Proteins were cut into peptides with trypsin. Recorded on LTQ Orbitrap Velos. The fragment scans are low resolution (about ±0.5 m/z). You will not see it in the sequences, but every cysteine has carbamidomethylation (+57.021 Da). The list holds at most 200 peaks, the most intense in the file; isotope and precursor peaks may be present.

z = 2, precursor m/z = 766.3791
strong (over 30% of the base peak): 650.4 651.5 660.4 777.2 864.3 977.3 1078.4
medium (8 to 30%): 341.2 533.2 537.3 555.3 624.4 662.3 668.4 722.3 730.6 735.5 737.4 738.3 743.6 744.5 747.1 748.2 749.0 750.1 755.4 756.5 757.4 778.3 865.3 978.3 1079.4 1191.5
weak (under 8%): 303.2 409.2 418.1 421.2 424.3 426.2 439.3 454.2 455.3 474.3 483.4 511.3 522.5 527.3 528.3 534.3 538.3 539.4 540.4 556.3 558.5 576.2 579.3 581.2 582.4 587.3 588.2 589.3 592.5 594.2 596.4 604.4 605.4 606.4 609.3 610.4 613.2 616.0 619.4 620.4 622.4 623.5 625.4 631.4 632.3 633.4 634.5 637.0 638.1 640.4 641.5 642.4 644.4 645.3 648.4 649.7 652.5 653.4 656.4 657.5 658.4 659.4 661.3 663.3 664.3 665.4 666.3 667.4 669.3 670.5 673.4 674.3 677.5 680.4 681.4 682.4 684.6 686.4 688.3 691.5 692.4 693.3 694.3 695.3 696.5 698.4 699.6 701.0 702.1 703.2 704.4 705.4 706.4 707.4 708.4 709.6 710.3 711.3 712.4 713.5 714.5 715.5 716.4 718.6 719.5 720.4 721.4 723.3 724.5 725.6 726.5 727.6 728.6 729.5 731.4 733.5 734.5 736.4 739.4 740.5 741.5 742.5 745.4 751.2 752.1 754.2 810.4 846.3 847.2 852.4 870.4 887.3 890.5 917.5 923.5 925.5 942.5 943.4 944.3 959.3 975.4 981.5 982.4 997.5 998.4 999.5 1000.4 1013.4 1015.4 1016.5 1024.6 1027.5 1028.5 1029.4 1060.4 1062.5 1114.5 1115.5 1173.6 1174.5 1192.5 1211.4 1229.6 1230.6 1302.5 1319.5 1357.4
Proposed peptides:
  LVQLTISDEDDQR, 0.99
PTMs: none
Elemental formula: C63H106N18O26
Mass error: -5.8 ppm
Share of listed intensity explained: 45%
Neutral mass: 1530.744 Da
Residues the ladder does not order: L1-V2, Q12-R13
Fragment matches:
m/z 303.2: y2
m/z 418.1: y3
m/z 533.2: y4
m/z 662.3: y5
m/z 777.2: y6
m/z 864.3: y7
m/z 977.3: y8
m/z 1078.4: y9
m/z 1191.5: y10
m/z 1319.5: y11
m/z 660.4: y11++
m/z 341.2: b3
m/z 454.2: b4
m/z 555.3: b5
m/z 668.4: b6
m/z 755.4: b7
m/z 870.4: b8
m/z 999.5: b9
m/z 1114.5: b10
m/z 1229.6: b11
m/z 846.3: y7-H2O
m/z 959.3: y8-H2O
m/z 1060.4: y9-H2O
m/z 537.3: b5-H2O
m/z 650.4: b6-H2O
m/z 737.4: b7-H2O
m/z 852.4: b8-H2O
m/z 981.5: b9-H2O
m/z 426.2: a4
m/z 527.3: a5
m/z 455.3: b4 13C
m/z 534.3: y4 13C
m/z 556.3: b5 13C
m/z 663.3: y5 13C
m/z 669.3: b6 13C
m/z 778.3: y6 13C
m/z 865.3: y7 13C
m/z 978.3: y8 13C
m/z 1000.4: b9 13C
m/z 1079.4: y9 13C
m/z 1115.5: b10 13C
m/z 1192.5: y10 13C
m/z 1230.6: b11 13C